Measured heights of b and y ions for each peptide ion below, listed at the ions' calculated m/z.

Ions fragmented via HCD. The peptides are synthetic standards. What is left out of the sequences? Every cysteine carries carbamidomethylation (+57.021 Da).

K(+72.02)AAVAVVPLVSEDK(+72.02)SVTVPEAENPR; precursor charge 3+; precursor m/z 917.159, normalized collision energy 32
	175.119: 49 <y_1>
	272.172: 65 <y_2>
	343.198: 36 <b_3>
	386.215: 3 <y_3>
	404.750: 2 <b_8 2+>
	406.698: 8 <y_7 2+>
	442.266: 41 <b_4>
	513.303: 14 <b_5>
	554.342: 12 <b_11 2+>
	586.294: 26 <y_5>
	612.372: 34 <b_6>
	676.377: 5 <b_13 2+>
	699.865: 6 <y_12 2+>
	711.440: 20 <b_7>
	715.337: 9 <y_6>
	776.435: 1 <b_14 2+>
	808.493: 1 <b_8>
	812.390: 100 <y_7>
	911.458: 31 <y_8>
	971.492: 14 <y_17 2+>
	1012.506: 44 <y_9>
	1111.574: 4 <y_10>
	1198.606: 4 <y_11>
	1729.824: 9 <y_15>

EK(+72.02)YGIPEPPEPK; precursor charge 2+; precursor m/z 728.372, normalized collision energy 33
	147.113: 11 <y_1>
	244.166: 10 <y_2>
	330.166: 22 <b_2>
	397.208: 2 <y_7 2+>
	470.261: 6 <y_4>
	493.229: 6 <b_3>
	550.251: 15 <b_4>
	567.314: 100 <y_5>
	663.335: 2 <b_5>
	793.409: 74 <y_7>
	906.493: 5 <y_8>
	963.515: 17 <y_9>
	1126.578: 23 <y_10>

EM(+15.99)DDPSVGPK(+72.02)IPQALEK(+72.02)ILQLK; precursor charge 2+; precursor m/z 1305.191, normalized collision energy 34
	147.113: 4 <y_1>
	260.197: 6 <y_2>
	277.085: 7 <b_2>
	388.255: 9 <y_3>
	392.112: 6 <b_3>
	501.340: 18 <y_4>
	507.139: 13 <b_4>
	614.424: 10 <y_5>
	691.224: 5 <b_6>
	790.292: 23 <b_7>
	814.540: 14 <y_6>
	943.582: 8 <y_7>
	1056.666: 9 <y_8>
	1127.703: 8 <y_9>
	1352.815: 100 <y_11>
	1763.068: 10 <y_14>
	1820.089: 22 <y_15>